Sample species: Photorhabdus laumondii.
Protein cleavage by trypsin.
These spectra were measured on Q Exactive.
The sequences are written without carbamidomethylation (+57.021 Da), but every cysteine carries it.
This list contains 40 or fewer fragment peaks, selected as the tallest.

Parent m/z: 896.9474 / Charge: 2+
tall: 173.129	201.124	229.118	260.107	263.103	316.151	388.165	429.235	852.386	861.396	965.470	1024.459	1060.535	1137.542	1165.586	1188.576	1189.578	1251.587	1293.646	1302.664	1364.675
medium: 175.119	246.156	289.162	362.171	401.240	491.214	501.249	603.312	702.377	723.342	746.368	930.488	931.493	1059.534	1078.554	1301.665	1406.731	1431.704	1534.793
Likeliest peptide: SLDIINLYDLEEEAR (90%)
Modified residues: none; Monoisotopic mass: 1791.8891 Da; Precursor error: -4.9 ppm; Explained intensity: 49%; Cleavages seen: 10 of 14; Protein: Uncharacterized protein (GPY51_18325, A0A6L9JPH8); Residues: 47-61; Precursor neutral mass: 1791.880 Da; Residues the ladder does not order: S1-L2, L10-E13
Fragment matches:
173.13: a2
175.12: y1
201.12: b2
229.12: internal LD
246.16: y2
316.15: b3
401.24: a4
429.24: b4
746.37: y6
861.40: y7
1024.46: y8
1137.54: y9
1251.59: y10
1364.68: y11
Probably mixed in: MQQLQSIIESAFENR, charge 2, m/z 897.45; its peaks: b2 260.11, y2 289.16, b3 388.17, b4 501.25, y6 723.34, y7 852.39, y8 965.47, y9 1078.55, y10 1165.59, y11 1293.65, y12 1406.73, y13 1534.79